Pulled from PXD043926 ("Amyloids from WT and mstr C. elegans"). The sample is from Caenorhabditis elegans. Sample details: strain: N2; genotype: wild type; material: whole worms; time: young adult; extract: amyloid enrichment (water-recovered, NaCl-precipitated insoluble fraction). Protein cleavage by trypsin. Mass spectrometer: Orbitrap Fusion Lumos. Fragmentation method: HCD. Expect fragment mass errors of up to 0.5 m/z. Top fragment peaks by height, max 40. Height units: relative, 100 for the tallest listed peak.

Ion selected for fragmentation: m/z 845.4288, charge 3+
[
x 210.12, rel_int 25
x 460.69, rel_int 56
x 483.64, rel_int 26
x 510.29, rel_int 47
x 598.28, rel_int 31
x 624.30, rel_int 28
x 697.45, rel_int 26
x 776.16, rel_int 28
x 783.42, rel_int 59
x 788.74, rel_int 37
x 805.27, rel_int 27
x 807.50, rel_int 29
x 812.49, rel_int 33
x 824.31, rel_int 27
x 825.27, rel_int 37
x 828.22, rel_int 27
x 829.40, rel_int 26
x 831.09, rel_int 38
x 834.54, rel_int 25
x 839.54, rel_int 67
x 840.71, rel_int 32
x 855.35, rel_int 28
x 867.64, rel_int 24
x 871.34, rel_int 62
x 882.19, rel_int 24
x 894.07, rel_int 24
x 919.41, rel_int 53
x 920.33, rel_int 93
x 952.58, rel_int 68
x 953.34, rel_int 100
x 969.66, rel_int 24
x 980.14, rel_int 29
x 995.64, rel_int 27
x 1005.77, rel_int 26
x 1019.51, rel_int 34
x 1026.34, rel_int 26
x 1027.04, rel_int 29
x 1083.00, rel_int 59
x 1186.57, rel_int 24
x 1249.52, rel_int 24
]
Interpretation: VAAKLDVSSISDVTEVHSADSFTR (confidence 0.99)
Modified residues: none | Calculated mass: 2533.2660 Da | Explained intensity: 52% | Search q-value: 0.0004 | Source protein: Probable electron transfer flavoprotein subunit alpha, mitochondrial (F27D4.1, Q93615) | Observed mass: 2533.265 Da | Order not fixed by the main ion series: A3-K4, S11-D12, T14-E15, S18-D20, S21-R24
Fragment annotation: 460.69 -> y8²⁺ | 510.29 -> y4 | 598.28 -> b6 | 697.45 -> b7 | 776.16 -> y14²⁺ | 783.42 -> y7 | 788.74 -> y22³⁺ | 812.49 -> y23³⁺ | 839.54 -> prec-H2O³⁺ | 867.64 -> b17-H2O²⁺ or y16-NH3²⁺ | 871.34 -> b9 | 919.41 -> y17²⁺ | 920.33 -> y8 | 1019.51 -> y9 | 1026.34 -> y19²⁺ | 1083.00 -> y20²⁺ | 1186.57 -> b12 | 1249.52 -> y11